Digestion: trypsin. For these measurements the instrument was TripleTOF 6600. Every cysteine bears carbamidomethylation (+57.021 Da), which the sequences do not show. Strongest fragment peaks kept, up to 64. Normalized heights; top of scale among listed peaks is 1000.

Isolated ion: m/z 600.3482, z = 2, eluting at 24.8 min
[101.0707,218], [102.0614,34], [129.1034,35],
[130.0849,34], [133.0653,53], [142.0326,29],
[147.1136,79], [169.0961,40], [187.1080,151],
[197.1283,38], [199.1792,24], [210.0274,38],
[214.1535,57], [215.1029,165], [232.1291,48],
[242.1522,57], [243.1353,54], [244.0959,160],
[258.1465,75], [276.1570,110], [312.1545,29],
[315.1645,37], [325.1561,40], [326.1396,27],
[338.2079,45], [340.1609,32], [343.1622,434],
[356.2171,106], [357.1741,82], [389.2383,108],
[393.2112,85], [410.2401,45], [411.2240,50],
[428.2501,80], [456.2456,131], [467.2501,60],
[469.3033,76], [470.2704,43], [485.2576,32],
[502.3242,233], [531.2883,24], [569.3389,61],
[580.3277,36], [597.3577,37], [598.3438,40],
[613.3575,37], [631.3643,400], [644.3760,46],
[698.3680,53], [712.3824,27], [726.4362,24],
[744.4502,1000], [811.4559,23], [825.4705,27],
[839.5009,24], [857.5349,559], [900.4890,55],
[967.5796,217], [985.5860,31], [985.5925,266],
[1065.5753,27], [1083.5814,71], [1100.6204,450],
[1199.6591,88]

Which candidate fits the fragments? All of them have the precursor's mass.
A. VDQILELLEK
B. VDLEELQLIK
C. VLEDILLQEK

Answer: A, VDQILELLEK. Per candidate, the matched b and y ions number 14 for A, 4 for B and 3 for C.

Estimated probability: 99%
Peaks accounted for:
147.1136	y_1
276.1570	y_2
389.2383	y_3
502.3242	y_4
631.3643	y_5
744.4502	y_6
857.5349	y_7
985.5925	y_8
1100.6204	y_9
215.1029	b_2
343.1622	b_3
456.2456	b_4
698.3680	b_6
811.4559	b_7
129.1034	y_1-H2O
130.0849	y_1-NH3
258.1465	y_2-H2O
613.3575	y_5-H2O
726.4362	y_6-H2O
967.5796	y_8-H2O
187.1080	a_2
315.1645	a_3
428.2501	a_4
214.1535	internal QI-CO
242.1522	internal QI
243.1353	internal LE
338.2079	internal ILE-H2O
356.2171	internal ILE
357.1741	internal DQI
469.3033	internal ILEL
485.2576	internal ELLE
101.0707	imm(Q)